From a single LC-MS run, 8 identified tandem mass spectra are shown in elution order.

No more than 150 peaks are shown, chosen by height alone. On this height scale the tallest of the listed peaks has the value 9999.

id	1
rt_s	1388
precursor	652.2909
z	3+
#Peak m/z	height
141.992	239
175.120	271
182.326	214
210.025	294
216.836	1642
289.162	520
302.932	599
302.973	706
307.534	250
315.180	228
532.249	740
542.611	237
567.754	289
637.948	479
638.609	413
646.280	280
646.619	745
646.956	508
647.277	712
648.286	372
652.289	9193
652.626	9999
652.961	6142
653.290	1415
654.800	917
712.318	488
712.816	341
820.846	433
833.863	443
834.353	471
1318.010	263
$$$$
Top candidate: TGRYGATDRSQDDGGENR 0.90
Modifications: none
Chemical formula: C75H119N29O33
Monoisotopic mass: 1953.8525 Da
Matched intensity: 18%
Backbone bonds with an ion: 5 of 17
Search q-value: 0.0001
Taxon: Homo sapiens
Peak labels:
654.800 → b12^2
646.619 → precursor-17^3
532.249 → y5
647.277 → y6
289.162 → y2
646.956 → precursor-17^3 13C
712.318 → b13^2
833.863 → b16^2
820.846 → y15^2
648.286 → y6 13C
712.816 → b13^2 13C
646.280 → precursor-18^3
175.120 → y1
315.180 → b3

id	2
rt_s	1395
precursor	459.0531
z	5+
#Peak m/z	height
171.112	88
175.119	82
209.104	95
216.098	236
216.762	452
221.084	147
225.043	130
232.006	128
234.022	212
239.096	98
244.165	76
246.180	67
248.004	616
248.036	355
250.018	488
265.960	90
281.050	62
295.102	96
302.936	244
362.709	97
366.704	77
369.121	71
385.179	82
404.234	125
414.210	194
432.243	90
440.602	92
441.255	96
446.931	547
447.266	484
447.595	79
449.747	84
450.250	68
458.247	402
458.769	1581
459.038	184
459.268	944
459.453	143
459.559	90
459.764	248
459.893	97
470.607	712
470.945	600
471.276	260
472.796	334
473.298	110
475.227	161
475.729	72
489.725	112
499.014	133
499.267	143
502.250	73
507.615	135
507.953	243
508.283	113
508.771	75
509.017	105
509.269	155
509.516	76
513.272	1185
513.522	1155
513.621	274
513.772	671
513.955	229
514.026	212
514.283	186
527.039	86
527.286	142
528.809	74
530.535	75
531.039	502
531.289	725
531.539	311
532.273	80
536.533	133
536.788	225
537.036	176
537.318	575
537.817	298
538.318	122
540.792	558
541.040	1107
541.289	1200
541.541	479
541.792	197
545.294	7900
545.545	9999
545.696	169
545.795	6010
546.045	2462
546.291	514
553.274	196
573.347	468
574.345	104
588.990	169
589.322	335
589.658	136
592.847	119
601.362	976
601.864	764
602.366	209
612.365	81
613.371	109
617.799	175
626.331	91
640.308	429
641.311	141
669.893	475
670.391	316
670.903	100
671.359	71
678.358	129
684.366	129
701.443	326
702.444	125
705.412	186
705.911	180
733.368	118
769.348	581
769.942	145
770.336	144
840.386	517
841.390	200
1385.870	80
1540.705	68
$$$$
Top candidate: IGAREPEEAHKEKPYRRPK 0.90
Modifications: none
Chemical formula: C100H163N33O29
Monoisotopic mass: 2290.2294 Da
Matched intensity: 15%
Backbone bonds with an ion: 9 of 18
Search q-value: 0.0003
Taxon: Homo sapiens
Peak labels:
601.362 → y9^2
601.864 → y9^2 13C
470.607 → y11^3
470.945 → y11^3 13C
537.318 → y8^2
446.931 → y10^3
447.266 → y10^3 13C
669.893 → y10^2
589.322 → y14^3 13C
472.796 → y7^2
670.391 → y10^2 13C
537.817 → y8^2 13C
513.621 → y12^3
471.276 → y11^3 13C2
513.955 → y12^3 13C
602.366 → y9^2 13C2
705.412 → y11^2
705.911 → y11^2 13C
588.990 → y14^3
769.942 → y12^2
527.286 → b5
589.658 → y14^3 13C2
538.318 → y8^2 13C2
592.847 → y9-17^2
473.298 → y7^2 13C
171.112 → b2
244.165 → y2
528.809 → y8-17^2

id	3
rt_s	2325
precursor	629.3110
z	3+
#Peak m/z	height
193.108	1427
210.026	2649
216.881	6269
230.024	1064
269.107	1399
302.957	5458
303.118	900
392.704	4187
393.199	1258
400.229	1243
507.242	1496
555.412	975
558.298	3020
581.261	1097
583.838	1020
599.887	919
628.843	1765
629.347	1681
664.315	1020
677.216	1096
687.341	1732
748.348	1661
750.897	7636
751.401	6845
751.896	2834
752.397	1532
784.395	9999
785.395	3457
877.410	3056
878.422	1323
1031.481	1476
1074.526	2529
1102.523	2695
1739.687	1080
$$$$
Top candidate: TYRENVGGPGAPEGTPAGR 0.90
Modifications: none
Chemical formula: C79H124N26O28
Monoisotopic mass: 1884.9078 Da
Matched intensity: 40%
Backbone bonds with an ion: 6 of 18
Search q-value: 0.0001
Taxon: Homo sapiens
Peak labels:
784.395 → y8
392.704 → y8^2
785.395 → y8 13C
877.410 → b8
558.298 → y6
1102.523 → b11
1074.526 → a11
687.341 → y7
507.242 → b10-18^2
1031.481 → b10
400.229 → y4

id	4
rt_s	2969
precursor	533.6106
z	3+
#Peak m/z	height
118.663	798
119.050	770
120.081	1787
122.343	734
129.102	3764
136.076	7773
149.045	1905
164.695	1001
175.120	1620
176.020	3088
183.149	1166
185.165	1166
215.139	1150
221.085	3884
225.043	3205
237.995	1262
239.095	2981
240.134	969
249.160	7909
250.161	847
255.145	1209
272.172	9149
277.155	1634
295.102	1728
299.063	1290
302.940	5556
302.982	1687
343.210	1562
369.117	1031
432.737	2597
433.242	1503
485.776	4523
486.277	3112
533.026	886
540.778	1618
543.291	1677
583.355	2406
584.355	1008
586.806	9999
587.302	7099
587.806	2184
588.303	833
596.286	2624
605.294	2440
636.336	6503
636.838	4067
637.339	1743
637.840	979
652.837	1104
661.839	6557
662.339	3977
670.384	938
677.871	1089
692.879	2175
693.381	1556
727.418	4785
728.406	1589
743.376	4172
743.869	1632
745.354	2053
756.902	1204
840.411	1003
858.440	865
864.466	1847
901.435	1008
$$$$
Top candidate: IYLESEHGSPLTPR 0.99
Modifications: none
Chemical formula: C71H111N19O23
Monoisotopic mass: 1597.8100 Da
Matched intensity: 41%
Backbone bonds with an ion: 10 of 13
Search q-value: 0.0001
Taxon: Homo sapiens
Peak labels:
272.172 → y2
249.160 → a2
136.076 → imm. Y
661.839 → y12^2
727.418 → y7
743.376 → y13^2
662.339 → y12^2 13C
596.286 → y11-18^2
432.737 → y8^2
605.294 → y11^2
583.355 → y5
864.466 → y8
277.155 → b2
175.120 → y1
540.778 → y10^2
433.242 → y8^2 13C
255.145 → y2-17
215.139 → int LT
652.837 → y12-18^2
584.355 → y5 13C
670.384 → y6
250.161 → a2 13C

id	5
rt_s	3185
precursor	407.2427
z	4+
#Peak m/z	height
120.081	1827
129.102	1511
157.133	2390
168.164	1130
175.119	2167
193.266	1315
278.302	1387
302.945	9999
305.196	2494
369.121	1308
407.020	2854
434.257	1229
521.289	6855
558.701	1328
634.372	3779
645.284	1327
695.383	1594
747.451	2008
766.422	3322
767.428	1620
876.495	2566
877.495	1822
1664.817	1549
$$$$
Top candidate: LAARQPIELLSMKR 0.90
Modifications: none
Chemical formula: C71H128N22O19S
Monoisotopic mass: 1624.9447 Da
Matched intensity: 40%
Backbone bonds with an ion: 6 of 13
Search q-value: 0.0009
Taxon: Homo sapiens
Peak labels:
521.289 → y4
634.372 → y5
876.495 → y7
157.133 → a2
175.119 → y1
747.451 → y6
877.495 → y7 13C
434.257 → y3

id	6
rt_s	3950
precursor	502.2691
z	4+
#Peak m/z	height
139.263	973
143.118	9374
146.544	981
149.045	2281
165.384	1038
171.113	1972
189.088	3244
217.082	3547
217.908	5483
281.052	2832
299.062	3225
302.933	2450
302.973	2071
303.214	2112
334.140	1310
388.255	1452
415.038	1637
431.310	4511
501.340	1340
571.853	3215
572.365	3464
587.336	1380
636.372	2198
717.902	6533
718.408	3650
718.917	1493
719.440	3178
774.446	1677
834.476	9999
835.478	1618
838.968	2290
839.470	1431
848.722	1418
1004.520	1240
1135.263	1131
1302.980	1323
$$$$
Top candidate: (+42.01)-ASEELYEVERIVDKRK 0.90
Modifications: acetylation on the N-terminus
Chemical formula: C87H144N24O30
Monoisotopic mass: 2005.0480 Da
Matched intensity: 28%
Backbone bonds with an ion: 7 of 15
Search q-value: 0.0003
Taxon: Homo sapiens
Peak labels:
717.902 → y11^2
431.310 → y3
718.408 → y11^2 13C
571.853 → y9^2
838.968 → y13^2
636.372 → y10^2
303.214 → y2
774.446 → y12^2
839.470 → y13^2 13C

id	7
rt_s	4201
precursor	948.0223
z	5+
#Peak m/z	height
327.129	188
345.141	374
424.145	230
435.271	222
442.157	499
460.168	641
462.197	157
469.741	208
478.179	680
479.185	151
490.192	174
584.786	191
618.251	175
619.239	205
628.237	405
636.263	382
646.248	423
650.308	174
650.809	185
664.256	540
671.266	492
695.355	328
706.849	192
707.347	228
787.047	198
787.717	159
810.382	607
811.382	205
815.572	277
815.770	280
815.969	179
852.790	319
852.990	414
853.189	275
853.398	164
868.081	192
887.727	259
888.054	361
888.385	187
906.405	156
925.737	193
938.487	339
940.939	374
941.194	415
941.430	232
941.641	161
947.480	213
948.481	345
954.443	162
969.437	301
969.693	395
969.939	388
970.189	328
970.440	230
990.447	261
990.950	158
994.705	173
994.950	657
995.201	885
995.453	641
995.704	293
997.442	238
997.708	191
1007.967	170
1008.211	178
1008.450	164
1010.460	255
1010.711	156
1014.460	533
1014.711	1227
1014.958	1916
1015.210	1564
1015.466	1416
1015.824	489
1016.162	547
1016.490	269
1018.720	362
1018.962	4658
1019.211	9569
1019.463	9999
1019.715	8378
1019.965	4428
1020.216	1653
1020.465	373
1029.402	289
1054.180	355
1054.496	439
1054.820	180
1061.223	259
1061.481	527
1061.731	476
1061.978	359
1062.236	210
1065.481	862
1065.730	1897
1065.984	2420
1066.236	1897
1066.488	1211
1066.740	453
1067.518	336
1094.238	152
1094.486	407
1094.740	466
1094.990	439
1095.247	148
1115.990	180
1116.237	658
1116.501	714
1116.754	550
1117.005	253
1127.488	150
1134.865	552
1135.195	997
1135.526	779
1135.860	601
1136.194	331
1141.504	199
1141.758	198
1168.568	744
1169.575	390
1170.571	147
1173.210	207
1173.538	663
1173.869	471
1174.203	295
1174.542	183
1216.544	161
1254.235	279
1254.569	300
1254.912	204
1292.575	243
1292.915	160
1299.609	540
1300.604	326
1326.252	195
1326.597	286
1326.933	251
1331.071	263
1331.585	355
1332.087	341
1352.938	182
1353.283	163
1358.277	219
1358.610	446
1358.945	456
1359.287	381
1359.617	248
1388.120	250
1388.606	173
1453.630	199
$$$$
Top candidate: SSTSDWPTDNQDGWDGKQENEERLFGSQEIMTEKDMELFR 0.90
Modifications: none
Chemical formula: C200H299N55O75S2
Monoisotopic mass: 4735.0715 Da
Matched intensity: 15%
Backbone bonds with an ion: 14 of 39
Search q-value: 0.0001
Taxon: Homo sapiens
Peak labels:
1135.195 → y28^3 13C
1135.526 → y28^3 13C2
1168.568 → y9
478.179 → b5
1173.538 → y29^3 13C
460.168 → b5-18
810.382 → y6
1135.860 → y28^3 13C3
1134.865 → y28^3
664.256 → b6
1299.609 → y10
1173.869 → y29^3 13C2
1358.945 → y34^3 13C2
1358.610 → y34^3 13C
646.248 → b6-18
1169.575 → y9 13C
636.263 → a6
1359.287 → y34^3 13C3
345.141 → b4-18
938.487 → y7
1067.518 → y8
695.355 → y5
1300.604 → y10 13C
1174.203 → y29^3 13C3
707.347 → y11^2 13C
435.271 → y3
1358.277 → y34^3
469.741 → y7^2
1173.210 → y29^3
811.382 → y6 13C
787.047 → y19^3
706.849 → y11^2
868.081 → y21^3
584.786 → y9^2
650.809 → y10^2 13C
650.308 → y10^2
479.185 → b5 13C
1170.571 → y9 13C2

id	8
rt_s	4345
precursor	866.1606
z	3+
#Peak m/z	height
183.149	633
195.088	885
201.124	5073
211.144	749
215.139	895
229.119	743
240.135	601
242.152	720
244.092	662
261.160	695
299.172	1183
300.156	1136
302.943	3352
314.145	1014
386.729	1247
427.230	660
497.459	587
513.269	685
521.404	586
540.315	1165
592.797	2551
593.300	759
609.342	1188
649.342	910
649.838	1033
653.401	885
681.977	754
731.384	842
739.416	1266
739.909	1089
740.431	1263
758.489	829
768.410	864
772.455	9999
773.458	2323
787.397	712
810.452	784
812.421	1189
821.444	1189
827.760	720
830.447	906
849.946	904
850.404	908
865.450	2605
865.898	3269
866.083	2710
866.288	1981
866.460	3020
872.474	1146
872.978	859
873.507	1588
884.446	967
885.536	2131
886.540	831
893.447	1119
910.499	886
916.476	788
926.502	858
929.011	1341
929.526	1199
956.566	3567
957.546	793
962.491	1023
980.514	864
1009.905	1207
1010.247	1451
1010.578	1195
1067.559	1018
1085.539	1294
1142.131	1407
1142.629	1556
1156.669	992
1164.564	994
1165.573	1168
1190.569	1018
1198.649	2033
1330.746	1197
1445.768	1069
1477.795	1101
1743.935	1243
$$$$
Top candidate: TVLGQQILGQLDSSSLALPSEAKLK 0.90
Modifications: none
Chemical formula: C114H198N30O38
Monoisotopic mass: 2595.4483 Da
Matched intensity: 39%
Backbone bonds with an ion: 10 of 24
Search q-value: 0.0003
Taxon: Homo sapiens
Peak labels:
772.455 → y7
201.124 → b2
956.566 → y9
773.458 → y7 13C
885.536 → y8
1198.649 → y23^2
1142.629 → y22^2 13C
1142.131 → y22^2
929.011 → y18^2
740.431 → b7
386.729 → y7^2
1743.935 → y17
1330.746 → y13
609.342 → b6-18
299.172 → int LGQ
872.474 → y17^2
1445.768 → y14
314.145 → int GQQ
1156.669 → y11
872.978 → y17^2 13C
886.540 → y8 13C
427.230 → int LGQQ

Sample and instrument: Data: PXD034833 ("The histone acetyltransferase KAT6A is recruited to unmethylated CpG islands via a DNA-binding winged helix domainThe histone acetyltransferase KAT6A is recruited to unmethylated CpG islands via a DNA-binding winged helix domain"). Species sampled: Homo sapiens. Sample conditions: strain: HEK293; material: cells; extract: FLAG immunoprecipitation. The protein sample was treated with trypsin for digestion. Precursors were fragmented using HCD; instrument: Q Exactive HF.